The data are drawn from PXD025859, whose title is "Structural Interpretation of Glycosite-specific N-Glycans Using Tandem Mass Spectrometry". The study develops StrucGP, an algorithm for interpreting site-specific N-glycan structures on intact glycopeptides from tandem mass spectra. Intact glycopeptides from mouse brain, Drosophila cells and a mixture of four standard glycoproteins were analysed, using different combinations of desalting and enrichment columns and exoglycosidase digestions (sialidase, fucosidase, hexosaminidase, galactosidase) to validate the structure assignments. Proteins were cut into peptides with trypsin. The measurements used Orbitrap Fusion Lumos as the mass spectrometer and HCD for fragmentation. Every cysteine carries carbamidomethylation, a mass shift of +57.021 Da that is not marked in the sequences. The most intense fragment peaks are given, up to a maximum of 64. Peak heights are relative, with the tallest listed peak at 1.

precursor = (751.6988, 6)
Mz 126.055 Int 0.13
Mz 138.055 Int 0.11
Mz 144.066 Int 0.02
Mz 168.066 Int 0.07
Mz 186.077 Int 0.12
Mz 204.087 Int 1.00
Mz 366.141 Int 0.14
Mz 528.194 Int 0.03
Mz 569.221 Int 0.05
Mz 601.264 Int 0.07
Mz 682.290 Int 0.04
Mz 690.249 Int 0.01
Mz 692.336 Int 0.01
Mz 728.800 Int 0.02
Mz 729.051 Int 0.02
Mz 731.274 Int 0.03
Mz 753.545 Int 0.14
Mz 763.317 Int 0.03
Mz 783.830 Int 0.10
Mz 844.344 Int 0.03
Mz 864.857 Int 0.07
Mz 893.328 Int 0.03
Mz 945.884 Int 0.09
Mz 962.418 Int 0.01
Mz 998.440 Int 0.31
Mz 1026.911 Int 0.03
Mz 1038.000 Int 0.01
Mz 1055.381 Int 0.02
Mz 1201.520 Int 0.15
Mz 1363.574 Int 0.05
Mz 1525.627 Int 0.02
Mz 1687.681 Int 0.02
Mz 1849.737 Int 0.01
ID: not identified